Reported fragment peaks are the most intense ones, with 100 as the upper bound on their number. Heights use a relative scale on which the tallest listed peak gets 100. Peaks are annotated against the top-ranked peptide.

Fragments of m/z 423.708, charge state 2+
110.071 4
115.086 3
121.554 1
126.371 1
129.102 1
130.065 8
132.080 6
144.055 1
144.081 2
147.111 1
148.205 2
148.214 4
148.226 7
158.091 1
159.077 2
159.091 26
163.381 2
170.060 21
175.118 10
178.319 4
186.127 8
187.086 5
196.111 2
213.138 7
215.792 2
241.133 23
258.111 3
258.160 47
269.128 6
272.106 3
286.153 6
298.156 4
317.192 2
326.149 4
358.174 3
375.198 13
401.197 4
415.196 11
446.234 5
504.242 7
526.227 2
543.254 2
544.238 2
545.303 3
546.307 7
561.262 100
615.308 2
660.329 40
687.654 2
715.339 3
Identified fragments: y1+ at 175.118, y3+ at 375.198, y4+ at 504.242, y5+ at 561.262, y6+ at 660.329, b2+ at 286.153, b5+ at 543.254, y1-NH3+ at 158.091, y3-NH3+ at 358.174, y5-NH3+ at 544.238, a2+ at 258.160, p-NH3++ at 415.196, Imm-W at 159.091
Best candidate: WVGEAER
Confidence: 0.99
Molecular formula: C37H55N11O12; Cleavages seen: 6 of 6; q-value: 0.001; Neutral mass: 845.401 Da; Residues the ladder does not order: none

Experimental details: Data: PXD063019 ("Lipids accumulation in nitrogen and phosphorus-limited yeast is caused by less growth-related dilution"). Species in the dataset: Yarrowia lipolytica and Rhodotorula toruloides. Sample details: strain: IFO0880; material: cells; method: label-free data-dependent acquisition, Orbitrap Fusion Lumos. The enzyme used for digestion was trypsin. Fragmentation type: HCD.